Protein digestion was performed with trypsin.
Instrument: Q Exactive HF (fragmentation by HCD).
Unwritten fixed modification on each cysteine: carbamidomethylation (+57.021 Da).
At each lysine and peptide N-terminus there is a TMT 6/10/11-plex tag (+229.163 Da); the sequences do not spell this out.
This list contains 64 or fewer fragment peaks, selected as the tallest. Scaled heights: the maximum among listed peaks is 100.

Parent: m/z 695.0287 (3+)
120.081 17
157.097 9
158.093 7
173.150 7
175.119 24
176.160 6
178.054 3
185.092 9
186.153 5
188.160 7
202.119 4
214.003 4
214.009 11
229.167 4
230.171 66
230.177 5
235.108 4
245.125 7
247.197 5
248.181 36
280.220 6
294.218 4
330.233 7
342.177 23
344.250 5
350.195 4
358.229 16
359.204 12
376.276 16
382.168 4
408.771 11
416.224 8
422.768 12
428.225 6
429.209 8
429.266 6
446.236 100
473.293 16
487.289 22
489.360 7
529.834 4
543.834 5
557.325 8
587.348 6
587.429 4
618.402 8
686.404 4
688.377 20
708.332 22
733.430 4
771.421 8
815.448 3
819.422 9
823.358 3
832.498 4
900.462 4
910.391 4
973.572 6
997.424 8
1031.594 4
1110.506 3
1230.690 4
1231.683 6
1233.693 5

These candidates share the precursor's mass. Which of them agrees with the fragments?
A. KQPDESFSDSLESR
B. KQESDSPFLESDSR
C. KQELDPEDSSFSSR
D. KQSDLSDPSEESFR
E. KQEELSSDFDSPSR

Pick E, KQEELSSDFDSPSR. Matched b and y ions per candidate: 3 for A, 5 for B, 4 for C, 3 for D and 17 for E.

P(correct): 99%
Marked peaks: 120.081 (immonium F) | 157.097 (int(SP-CO)) | 158.093 (y1-NH3) | 175.119 (y1) | 185.092 (int(SP)) | 230.171 (cleaved tag) | 245.125 (y2-NH3) | 294.218 (b1 2+) | 342.177 (y3-NH3) | 359.204 (y3) | 422.768 (b3 2+) | 428.225 (y4-H2O) | 429.209 (y4-NH3) | 446.236 (y4) | 487.289 (b4 2+) | 543.834 (b5 2+) | 587.348 (b6 2+) | 587.429 (b1) | 688.377 (b8 2+) | 708.332 (y6) | 819.422 (b10 2+) | 823.358 (y7) | 910.391 (y8) | 973.572 (b4) | 997.424 (y9) | 1110.506 (y10)